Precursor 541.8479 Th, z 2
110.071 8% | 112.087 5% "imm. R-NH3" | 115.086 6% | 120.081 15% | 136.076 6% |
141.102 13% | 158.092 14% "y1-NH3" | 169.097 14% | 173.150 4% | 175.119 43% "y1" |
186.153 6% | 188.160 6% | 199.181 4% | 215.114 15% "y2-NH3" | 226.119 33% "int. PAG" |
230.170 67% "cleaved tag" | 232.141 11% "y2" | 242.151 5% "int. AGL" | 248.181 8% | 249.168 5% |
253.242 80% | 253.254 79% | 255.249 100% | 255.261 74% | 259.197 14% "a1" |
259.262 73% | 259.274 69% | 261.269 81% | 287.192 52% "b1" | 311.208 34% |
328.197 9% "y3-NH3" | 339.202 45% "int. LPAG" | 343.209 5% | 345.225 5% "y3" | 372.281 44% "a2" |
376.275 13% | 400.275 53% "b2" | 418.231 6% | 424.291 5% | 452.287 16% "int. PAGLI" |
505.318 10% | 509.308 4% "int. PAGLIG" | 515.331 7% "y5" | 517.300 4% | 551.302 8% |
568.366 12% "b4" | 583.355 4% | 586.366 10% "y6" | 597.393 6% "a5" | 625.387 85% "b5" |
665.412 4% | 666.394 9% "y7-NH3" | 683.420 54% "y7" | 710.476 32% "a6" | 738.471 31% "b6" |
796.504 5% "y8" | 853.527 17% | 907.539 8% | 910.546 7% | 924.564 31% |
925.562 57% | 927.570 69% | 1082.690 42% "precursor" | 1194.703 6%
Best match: [TMT6plex]-GLPAGLIGR
Assignment confidence: near certain
Alternative assignments: nothing close
Mass error: +0.2 ppm | Intensity explained: 44% | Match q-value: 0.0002 | Measured neutral mass: 1081.681 Da

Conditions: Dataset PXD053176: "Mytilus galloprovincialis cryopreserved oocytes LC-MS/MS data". Source organism: Mytilus galloprovincialis. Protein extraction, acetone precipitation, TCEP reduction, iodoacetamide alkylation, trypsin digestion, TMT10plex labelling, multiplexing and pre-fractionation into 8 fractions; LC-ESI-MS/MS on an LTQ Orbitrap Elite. Conditions of this sample: material: oocytes; multiplexed conditions: seawater control, DMSO 1.5 M, ethylene glycol 1.5 M, each cryoprotectant with flash freezing or monitored slow freezing; fraction: 7. The peptides come from proteins digested with trypsin. Acquisition was done on LTQ Orbitrap Elite.